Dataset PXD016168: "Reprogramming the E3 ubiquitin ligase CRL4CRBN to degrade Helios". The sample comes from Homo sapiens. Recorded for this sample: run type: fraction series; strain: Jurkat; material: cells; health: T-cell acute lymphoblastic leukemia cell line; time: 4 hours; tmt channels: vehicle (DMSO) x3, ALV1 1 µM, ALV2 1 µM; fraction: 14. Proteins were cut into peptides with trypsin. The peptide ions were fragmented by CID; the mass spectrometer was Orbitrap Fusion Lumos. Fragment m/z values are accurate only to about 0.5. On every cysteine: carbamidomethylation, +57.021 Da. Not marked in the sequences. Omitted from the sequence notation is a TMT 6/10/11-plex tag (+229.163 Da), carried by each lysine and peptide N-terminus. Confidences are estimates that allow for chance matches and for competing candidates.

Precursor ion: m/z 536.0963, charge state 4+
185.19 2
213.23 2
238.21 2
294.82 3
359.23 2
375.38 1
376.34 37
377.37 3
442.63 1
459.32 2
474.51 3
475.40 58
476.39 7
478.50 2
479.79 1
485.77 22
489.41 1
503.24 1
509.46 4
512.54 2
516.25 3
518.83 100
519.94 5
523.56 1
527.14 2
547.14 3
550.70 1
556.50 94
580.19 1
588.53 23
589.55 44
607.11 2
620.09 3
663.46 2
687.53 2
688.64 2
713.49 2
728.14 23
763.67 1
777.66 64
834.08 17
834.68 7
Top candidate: RKPSTPLSEVIVK 0.99
Molecular formula: C89[13C]12H176N21[15N]3O25
Mass error: +0.4 ppm
Explained intensity: 90%
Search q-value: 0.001
From protein: DNA topoisomerase 2-binding protein 1 (TOPBP1, Q92547)
Taxon: Homo sapiens
Observed mass: 2140.356 Da
Stretches of unproven order: R1-L7, S8-E9
Fragment matches: 518.83 [b10+++]; 556.50 [b11+++]; 777.66 [b10++]; 475.40 [y2]; 589.55 [b12+++]; 376.34 [y1]; 588.53 [y3]; 728.14 [b9++]; 485.77 [b9+++]; 834.08 [b11++]; 476.39 [y2 iso1]; 294.82 [y3++]; 377.37 [y1 iso1]; 620.09 [b7++]; 238.21 [y2++]; 687.53 [y4]